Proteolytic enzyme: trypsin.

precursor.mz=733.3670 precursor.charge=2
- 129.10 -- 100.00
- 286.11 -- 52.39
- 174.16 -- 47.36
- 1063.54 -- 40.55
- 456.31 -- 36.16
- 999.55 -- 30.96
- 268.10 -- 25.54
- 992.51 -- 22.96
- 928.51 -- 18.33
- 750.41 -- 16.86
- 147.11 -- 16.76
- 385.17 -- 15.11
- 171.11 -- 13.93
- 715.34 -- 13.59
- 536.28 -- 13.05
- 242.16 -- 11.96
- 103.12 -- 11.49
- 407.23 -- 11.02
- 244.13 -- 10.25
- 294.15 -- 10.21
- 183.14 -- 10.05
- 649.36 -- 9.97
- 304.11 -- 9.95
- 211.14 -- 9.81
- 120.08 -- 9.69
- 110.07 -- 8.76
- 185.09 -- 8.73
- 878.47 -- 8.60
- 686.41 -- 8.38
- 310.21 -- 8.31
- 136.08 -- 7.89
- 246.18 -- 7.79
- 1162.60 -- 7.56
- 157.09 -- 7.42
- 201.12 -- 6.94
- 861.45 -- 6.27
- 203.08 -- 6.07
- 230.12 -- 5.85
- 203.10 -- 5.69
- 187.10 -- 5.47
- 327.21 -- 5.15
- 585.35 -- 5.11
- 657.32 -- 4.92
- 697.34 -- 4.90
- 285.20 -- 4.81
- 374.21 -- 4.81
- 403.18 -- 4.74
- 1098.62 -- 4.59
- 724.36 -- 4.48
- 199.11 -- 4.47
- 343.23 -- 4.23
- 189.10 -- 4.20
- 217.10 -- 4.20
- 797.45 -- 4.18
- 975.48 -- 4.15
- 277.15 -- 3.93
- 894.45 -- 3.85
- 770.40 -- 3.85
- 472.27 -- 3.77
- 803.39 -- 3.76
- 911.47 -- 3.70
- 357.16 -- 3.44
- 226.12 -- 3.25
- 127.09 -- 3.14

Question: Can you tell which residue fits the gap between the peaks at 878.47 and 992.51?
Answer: Peak-to-peak difference 114.04; matches asparagine (N), residue mass 114.04.

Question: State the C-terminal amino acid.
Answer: Lysine, written K.

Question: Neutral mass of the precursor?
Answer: A neutral mass of 1464.719 Da follows from (m/z − 1.00728) × 2.

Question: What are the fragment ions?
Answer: y1 = 147.11, y2 = 294.15, y3 = 407.23, y4 = 536.28, y5 = 649.36, y6 = 750.41, y7 = 878.47, y8 = 992.51, y9 = 1063.54, b3 = 304.11, b4 = 403.18, y1-H2O = 129.10, y6-CH4SO = 686.41, y8-CH4SO = 928.51, y8-NH3 = 975.48, y9-CH4SO = 999.55, y10-CH4SO = 1098.62, b3-H2O = 286.11, b4-H2O = 385.17, precursor-H2O(2+) = 724.36

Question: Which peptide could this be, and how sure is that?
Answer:
1. DSTVANQTLELM[Oxidation]K (99%)

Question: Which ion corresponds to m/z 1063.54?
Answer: The m/z 1063.54 peak is y9, meaning the last 9 residues (ANQTLELMK), charge 1+.

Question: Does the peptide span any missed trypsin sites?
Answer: None present.

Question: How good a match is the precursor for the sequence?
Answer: The deviation from the calculated m/z of 733.3638 is +4.4 ppm.